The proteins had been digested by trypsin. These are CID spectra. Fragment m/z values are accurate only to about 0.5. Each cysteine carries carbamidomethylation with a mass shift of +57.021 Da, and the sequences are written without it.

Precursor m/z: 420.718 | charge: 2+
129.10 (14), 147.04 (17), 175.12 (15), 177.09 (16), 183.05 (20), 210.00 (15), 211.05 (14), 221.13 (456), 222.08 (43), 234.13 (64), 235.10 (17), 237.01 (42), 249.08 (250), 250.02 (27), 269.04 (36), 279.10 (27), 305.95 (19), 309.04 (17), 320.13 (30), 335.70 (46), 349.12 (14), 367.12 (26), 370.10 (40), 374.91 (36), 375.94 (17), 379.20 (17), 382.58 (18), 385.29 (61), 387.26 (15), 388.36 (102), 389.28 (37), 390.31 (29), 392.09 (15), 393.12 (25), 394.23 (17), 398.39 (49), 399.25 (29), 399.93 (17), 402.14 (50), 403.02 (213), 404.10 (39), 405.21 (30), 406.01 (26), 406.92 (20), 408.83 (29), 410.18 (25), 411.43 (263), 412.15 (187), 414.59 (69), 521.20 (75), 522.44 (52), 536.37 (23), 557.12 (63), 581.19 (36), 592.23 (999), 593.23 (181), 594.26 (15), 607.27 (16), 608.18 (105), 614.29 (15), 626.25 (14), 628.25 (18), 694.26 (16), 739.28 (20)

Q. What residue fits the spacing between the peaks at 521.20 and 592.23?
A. That is a gap of 71.03, so it matches alanine (A) (residue mass 71.04).

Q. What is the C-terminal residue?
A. That is lysine (K).

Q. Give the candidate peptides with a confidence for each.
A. TFANM(ox)LK 99%

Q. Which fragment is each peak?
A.
a2 221.13
b2 249.08
b3 320.13
parent-H2O++ 411.43
y4 521.20
b5 581.19
y5 592.23
y5 isotope 593.23